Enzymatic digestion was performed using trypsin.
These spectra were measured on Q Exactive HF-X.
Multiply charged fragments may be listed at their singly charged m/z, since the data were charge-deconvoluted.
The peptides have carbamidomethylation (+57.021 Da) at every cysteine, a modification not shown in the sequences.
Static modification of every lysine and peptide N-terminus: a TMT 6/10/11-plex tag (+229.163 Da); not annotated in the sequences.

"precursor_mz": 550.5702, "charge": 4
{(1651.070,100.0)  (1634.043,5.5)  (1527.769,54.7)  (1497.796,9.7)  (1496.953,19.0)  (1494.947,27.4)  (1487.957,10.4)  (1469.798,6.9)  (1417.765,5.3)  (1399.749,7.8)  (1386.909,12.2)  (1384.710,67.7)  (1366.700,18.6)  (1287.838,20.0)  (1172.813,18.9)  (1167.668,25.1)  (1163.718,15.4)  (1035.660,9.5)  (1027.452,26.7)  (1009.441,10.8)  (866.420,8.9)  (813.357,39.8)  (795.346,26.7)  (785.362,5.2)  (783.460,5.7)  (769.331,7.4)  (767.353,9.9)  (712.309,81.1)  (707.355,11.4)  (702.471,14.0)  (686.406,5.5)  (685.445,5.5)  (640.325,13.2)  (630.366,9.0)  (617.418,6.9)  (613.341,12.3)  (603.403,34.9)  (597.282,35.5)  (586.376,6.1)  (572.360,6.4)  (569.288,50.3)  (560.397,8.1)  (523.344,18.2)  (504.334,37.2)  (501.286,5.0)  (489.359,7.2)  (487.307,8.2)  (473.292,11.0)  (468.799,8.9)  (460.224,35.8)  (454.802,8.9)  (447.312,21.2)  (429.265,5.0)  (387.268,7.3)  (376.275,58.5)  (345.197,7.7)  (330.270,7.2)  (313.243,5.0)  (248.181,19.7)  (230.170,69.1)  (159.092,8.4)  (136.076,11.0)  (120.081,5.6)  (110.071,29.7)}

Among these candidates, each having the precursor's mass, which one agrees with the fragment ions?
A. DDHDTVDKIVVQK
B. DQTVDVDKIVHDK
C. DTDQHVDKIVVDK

Option: A; peptide: DDHDTVDKIVVQK. Matched ions (b and y): 16 for A, 2 for B and 3 for C.

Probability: 99%
Peak annotations: 110.071 [immonium H]; 230.170 [intact tag]; 345.197 [b1]; 376.275 [y1]; 460.224 [b2]; 473.292 [internal DK]; 487.307 [y2-NH3]; 504.334 [y2]; 569.288 [a3]; 572.360 [internal VDK]; 586.376 [y3-NH3]; 597.282 [b3]; 603.403 [y3]; 685.445 [y4-NH3]; 702.471 [y4]; 712.309 [b4]; 785.362 [a5]; 795.346 [b5-H2O]; 813.357 [b5]; 1009.441 [b7-H2O]; 1027.452 [b7]; 1172.813 [y6]; 1287.838 [y7]; 1366.700 [b8-H2O]; 1384.710 [b8]; 1386.909 [y8]; 1469.798 [a9]; 1487.957 [y9]; 1497.796 [b9]